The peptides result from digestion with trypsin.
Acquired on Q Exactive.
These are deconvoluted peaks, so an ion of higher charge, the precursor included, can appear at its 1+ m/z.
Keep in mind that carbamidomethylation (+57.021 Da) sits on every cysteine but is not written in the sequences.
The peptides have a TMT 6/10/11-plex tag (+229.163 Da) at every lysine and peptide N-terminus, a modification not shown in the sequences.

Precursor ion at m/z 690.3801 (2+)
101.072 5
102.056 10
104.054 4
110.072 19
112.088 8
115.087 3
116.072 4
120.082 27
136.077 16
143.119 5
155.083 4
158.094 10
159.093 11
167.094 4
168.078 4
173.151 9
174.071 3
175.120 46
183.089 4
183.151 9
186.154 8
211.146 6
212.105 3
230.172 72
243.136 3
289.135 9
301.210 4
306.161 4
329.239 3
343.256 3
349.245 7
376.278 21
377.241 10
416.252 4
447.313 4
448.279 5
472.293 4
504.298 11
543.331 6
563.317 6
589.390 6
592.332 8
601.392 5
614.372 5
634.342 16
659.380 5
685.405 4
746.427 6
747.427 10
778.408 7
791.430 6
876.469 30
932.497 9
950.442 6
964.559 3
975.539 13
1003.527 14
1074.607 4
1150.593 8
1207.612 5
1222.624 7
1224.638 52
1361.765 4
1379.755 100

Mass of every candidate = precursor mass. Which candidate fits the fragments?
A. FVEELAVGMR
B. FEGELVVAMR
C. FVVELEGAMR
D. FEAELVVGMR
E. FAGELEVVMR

Option E: FAGELEVVMR.

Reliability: secure, 99%
Annotation:
175.120: y1+
306.161: y2+
504.298: y4+
746.427: y6+
932.497: y8+
1003.527: y9+
377.241: b1+
448.279: b2+
634.342: b4+
747.427: b5+
876.469: b6+
975.539: b7+
1074.607: b8+
158.094: y1-NH3+
289.135: y2-NH3+
349.245: a1+
1379.755: parent+
102.056: imm. E
104.054: imm. M
112.088: imm. R-NH3
120.082: imm. F
230.172: tag ion